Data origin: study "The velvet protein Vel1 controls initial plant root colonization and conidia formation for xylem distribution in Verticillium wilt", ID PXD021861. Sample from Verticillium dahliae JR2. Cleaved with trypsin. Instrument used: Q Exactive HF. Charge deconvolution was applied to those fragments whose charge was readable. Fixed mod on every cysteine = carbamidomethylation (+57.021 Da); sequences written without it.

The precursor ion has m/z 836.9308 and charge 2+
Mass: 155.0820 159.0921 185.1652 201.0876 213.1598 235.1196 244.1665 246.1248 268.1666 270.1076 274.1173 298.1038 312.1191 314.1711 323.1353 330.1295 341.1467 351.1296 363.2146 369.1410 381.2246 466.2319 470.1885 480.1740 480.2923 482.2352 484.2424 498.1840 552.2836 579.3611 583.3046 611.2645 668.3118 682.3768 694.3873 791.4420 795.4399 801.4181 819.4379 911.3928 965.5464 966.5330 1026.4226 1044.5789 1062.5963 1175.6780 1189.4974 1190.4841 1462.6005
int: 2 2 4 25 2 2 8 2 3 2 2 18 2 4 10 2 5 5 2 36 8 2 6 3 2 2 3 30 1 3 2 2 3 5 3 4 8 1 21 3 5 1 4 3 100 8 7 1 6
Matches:
- [Gln->pyro-Glu]-QGEAELPGLTDVVHPK (prob. 99%)
Modified residues: cyclisation to pyroglutamate on the N-terminus
Formula: C74H117N19O25
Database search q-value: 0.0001
From protein: 40S ribosomal protein S6 (BJF96_g298, A0A366NXJ3)
Residues: 116-131
Interpreted peaks:
1062.5963  y10
369.1410  b4
498.1840  b5
201.0876  int EA
298.1038  b3
795.4399  y7
244.1665  y2
381.2246  y3
1175.6780  y11
470.1885  a5
341.1467  a4
965.5464  y9
351.1296  b4-H2O
314.1711  int AEL
268.1666  int LPG
694.3873  y6
579.3611  y5
484.2424  int PGLTD
480.1740  b5-H2O
1044.5789  y10-H2O
312.1191  int EAE-H2O
611.2645  b6
155.0820  int PG
330.1295  int EAE
480.2923  y4
270.1076  a3
235.1196  int HP
363.2146  y3-H2O